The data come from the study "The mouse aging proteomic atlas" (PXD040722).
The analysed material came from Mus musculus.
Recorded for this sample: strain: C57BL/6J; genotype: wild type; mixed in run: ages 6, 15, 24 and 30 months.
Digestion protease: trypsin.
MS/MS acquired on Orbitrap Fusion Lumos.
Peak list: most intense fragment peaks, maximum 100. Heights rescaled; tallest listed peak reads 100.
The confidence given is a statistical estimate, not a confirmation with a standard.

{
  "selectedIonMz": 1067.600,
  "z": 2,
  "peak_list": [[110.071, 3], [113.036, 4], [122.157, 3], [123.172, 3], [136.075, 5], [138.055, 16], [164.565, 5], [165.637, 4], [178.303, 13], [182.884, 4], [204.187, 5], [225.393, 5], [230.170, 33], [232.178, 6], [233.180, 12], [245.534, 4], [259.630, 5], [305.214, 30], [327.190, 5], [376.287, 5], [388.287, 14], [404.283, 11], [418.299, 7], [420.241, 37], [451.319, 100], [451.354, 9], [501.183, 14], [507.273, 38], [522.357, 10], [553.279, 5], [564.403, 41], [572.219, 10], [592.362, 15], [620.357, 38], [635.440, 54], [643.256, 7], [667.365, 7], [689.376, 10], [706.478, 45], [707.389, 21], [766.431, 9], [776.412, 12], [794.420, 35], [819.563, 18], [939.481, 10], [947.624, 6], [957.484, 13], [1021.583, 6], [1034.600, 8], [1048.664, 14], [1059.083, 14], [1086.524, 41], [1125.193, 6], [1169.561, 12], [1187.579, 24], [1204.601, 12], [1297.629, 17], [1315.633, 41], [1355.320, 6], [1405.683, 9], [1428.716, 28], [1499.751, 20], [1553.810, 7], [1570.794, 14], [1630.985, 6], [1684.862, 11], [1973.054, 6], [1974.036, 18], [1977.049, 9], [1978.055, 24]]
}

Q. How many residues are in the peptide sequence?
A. 14 residues in total.

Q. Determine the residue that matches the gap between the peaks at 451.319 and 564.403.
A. Between the peaks lies a gap of 113.084, matching leucine or isoleucine (L/I), for which the residue mass is 113.084.

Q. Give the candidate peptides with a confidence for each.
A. {"[TMTpro]-DSISSYETQIAALK[TMTpro]": "99%"}

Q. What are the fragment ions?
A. {"Imm-Y": 136.075, "intact tag": 305.214, "b1": 420.241, "y1": 451.319, "b2": 507.273, "y2": 564.403, "a3": 592.362, "b3": 620.357, "y3": 635.440, "b4-H2O": 689.376, "y4": 706.478, "b4": 707.389, "a5": 766.431, "b5-H2O": 776.412, "b5": 794.420, "y5": 819.563, "b6-H2O": 939.481, "y6": 947.624, "b6": 957.484, "y7": 1048.664, "prec-NH3++": 1059.083, "b7": 1086.524, "b8-H2O": 1169.561, "b8": 1187.579, "b9-H2O": 1297.629, "b9": 1315.633, "b10": 1428.716, "b11": 1499.751, "b12": 1570.794}

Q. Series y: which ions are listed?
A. y1, y2, y3, y4, y5, y6 and y7.